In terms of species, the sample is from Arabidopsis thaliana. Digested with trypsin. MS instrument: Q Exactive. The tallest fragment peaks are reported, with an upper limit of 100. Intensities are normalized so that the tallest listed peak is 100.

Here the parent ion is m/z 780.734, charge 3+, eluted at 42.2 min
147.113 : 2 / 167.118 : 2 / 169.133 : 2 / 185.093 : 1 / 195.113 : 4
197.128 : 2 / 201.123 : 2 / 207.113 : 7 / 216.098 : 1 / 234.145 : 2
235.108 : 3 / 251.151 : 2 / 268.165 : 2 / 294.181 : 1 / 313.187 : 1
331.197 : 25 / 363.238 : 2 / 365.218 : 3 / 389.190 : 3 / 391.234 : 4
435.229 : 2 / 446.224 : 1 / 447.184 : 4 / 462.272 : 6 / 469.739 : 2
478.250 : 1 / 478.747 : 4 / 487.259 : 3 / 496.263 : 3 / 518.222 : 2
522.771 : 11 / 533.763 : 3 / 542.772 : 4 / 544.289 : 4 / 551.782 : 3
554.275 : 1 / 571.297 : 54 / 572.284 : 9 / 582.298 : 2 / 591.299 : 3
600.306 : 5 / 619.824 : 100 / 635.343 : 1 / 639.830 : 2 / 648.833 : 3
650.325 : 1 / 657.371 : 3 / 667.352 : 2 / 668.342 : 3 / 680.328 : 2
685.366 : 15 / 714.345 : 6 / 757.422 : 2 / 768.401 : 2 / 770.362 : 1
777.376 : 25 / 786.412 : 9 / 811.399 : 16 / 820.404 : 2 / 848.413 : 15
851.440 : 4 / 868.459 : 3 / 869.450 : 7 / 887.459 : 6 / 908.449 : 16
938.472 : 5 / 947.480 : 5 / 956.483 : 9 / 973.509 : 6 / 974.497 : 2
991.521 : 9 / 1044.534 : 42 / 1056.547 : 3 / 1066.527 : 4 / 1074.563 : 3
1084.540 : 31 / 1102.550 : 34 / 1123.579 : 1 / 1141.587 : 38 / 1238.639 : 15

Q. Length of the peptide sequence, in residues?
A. The peptide is 22 residues long.

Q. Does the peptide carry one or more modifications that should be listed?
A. Nope.

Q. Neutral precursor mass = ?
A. From (m/z − 1.00728) × 3 we get 2339.180 Da.

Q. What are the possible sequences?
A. SFSLHLTTSQPPPVAPSFDPSK
Conf.: confident, 99%

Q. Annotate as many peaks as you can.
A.
m/z 147.113: y1
m/z 167.118: PP-CO internal
m/z 169.133: PV-CO internal
m/z 185.093: PS internal
m/z 195.113: PP internal
m/z 197.128: PV internal
m/z 201.123: SL internal
m/z 207.113: a2
m/z 216.098: SQ internal
m/z 234.145: y2
m/z 235.108: b2
m/z 251.151: LH internal
m/z 268.165: PVA internal
m/z 294.181: PPV internal
m/z 313.187: y3-H2O
m/z 331.197: y3
m/z 365.218: PPVA internal
m/z 389.190: y7++
m/z 391.234: PPPV internal
m/z 446.224: y4
m/z 447.184: PSFD internal
m/z 462.272: PPPVA internal
m/z 478.747: b9-H2O++
m/z 522.771: y10++
m/z 542.772: b10-H2O++
m/z 544.289: a5
m/z 551.782: b10++
m/z 554.275: b5-H2O
m/z 571.297: y11++
m/z 572.284: b5
m/z 591.299: b11-H2O++
m/z 600.306: b11++
m/z 619.824: y12++
m/z 639.830: b12-H2O++
m/z 648.833: b12++
m/z 657.371: a6
m/z 667.352: b6-H2O
m/z 680.328: y6
m/z 685.366: b6
m/z 768.401: b7-H2O
m/z 777.376: y7
m/z 786.412: b7
m/z 848.413: y8
m/z 869.450: b8-H2O
m/z 887.459: b8
m/z 947.480: y9
m/z 956.483: b9-H2O
m/z 974.497: b9
m/z 1044.534: y10
m/z 1074.563: a10
m/z 1084.540: b10-H2O
m/z 1102.550: b10
m/z 1123.579: y11-H2O
m/z 1141.587: y11
m/z 1238.639: y12

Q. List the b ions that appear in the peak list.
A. b2, b5, b6, b7, b8, b9, b10, b11 and b12.